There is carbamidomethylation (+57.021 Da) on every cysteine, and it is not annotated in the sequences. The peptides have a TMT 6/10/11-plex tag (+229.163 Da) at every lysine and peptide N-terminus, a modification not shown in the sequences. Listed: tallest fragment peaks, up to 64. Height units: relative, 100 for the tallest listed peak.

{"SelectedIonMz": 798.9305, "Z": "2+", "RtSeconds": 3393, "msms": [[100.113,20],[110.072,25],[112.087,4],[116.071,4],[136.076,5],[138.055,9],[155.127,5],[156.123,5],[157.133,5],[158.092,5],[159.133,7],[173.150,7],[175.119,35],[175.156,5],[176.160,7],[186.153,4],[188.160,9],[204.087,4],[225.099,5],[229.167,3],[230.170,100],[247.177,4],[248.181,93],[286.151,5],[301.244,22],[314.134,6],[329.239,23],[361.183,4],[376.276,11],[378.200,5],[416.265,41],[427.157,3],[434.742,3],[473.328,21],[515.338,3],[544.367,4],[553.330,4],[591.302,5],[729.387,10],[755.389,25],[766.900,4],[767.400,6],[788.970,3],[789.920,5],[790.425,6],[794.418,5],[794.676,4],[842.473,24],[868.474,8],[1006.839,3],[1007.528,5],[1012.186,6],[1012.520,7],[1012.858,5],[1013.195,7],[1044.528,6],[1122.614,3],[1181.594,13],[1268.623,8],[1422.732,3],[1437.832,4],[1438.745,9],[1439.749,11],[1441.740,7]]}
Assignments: 175.119 [y1], 729.387 [y6], 842.473 [y7], 1044.528 [y9], 1268.623 [y11], 329.239 [b1], 416.265 [b2], 553.330 [b3], 755.389 [b5], 868.474 [b6], 434.742 [b6^2+], 1181.594 [b9], 591.302 [b9^2+], 1422.732 [b11], 158.092 [y1-NH3], 286.151 [y2-NH3], 301.244 [a1], 789.920 [precursor-H2O^2+], 790.425 [precursor-NH3^2+], 314.134 [int. PTD], 427.157 [int. SHSD], 110.072 [immonium H], 112.087 [immonium R-NH3], 230.170 [cleaved tag]
Best candidate: VSHSDLPTDIQR
ID confidence: 0.99
Molecular formula: C65[13C]4H114N19[15N]O23 | Monoisotopic mass: 1595.8470 Da | Precursor mass error: -0.4 ppm | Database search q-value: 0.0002 | From protein: Ig-like domain-containing protein (A0AAA9U1D2) | Residues: 312-323 | Neutral mass: 1595.846 Da

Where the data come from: Taxon: Bos taurus. Sample conditions: material: serum. The proteins were cleaved with trypsin. The spectra were recorded on Q Exactive.